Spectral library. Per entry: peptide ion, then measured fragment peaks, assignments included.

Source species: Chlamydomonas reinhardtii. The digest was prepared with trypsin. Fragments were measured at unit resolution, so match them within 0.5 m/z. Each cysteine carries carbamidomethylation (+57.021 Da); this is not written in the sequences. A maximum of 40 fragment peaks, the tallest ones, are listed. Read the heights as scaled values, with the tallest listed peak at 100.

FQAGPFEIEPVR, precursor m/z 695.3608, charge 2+
1115.7   48 "y10 M+1"
1114.7   100 "y10"
1044.6   23 "y9 M+1"
1043.6   47 "y9"
1019.6   18
1018.7   18
1014.7   15
987.6   15 "y8 M+1"
986.6   31 "y8"
931.6   27
901.6   20
883.6   16
849.5   14
844.6   20
768.0   15
748.5   21
731.5   70
717.9   13
713.3   14
686.7   95 "precursor-H2O²⁺"
685.7   23
684.0   16
682.6   14
678.0   83
677.3   79
660.5   53
642.4   21
633.4   27
624.5   24
613.4   28 "y5"
589.4   25
557.9   22 "y10²⁺"
538.6   23
537.8   39
500.3   23 "y4"
490.3   44
377.2   28
371.3   25 "y3"
347.2   13 "b3"
276.1   34 "b2"
Certainty: 0.99

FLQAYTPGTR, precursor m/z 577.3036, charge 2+
894.4   13 "y8 M+1"
893.4   25 "y8"
835.4   17
766.4   20 "y7 M+1"
765.4   40 "y7"
752.0   11
724.3   30 "b6"
695.4   12 "y6 M+1"
694.3   39 "y6"
676.5   20
672.3   26
671.5   56
670.3   9
647.3   10
646.4   11
645.3   9
623.3   17 "b5"
568.8   36
567.9   100 "precursor-H2O²⁺"
565.4   17
564.7   21
560.0   44
559.0   48
533.8   10
532.3   9 "y5 M+1"
531.3   46 "y5"
517.2   15
460.1   23 "b4"
454.2   13
447.3   70 "y8²⁺"
442.9   16
438.3   39
430.2   46 "y4"
418.3   51
400.9   17
389.2   21 "b3"
369.1   24
261.2   11 "b2"
212.0   14
210.0   13
Certainty: 0.99